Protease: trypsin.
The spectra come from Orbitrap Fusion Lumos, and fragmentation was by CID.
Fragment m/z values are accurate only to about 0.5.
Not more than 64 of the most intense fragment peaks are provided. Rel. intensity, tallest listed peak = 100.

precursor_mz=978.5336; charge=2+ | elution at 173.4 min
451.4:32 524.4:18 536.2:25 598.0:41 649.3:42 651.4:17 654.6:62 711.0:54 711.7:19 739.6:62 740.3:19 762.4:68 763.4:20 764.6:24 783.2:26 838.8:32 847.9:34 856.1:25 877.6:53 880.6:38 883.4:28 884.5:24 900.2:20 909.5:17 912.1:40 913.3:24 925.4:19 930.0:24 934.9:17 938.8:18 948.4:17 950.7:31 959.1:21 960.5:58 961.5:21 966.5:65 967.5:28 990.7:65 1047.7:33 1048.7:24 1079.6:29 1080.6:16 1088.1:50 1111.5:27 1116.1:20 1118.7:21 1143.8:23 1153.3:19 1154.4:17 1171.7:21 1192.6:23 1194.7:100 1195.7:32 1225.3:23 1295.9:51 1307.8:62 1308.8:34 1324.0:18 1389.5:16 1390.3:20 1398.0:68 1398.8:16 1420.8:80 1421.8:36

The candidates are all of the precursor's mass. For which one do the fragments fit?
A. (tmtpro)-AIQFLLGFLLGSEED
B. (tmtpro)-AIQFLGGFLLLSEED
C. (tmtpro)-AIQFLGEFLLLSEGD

Candidate A, (tmtpro)-AIQFLLGFLLGSEED. Ion types: b and y; matched: 14 for A, 5 for B and 6 for C.

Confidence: near certain
Explained peaks:
y_5	536.2
y_6	649.3
y_7	762.4
y_8	909.5
y_9	966.5
y_10	1079.6
y_11	1192.6
b_4	764.6
b_5	877.6
b_6	990.7
b_7	1047.7
b_8	1194.7
b_9	1307.8
b_10	1420.8
y_9-H2O	948.4
y_7 isotope	763.4
y_9 isotope	967.5
b_7 isotope	1048.7
y_10 isotope	1080.6
b_8 isotope	1195.7
b_9 isotope	1308.8
b_10 isotope	1421.8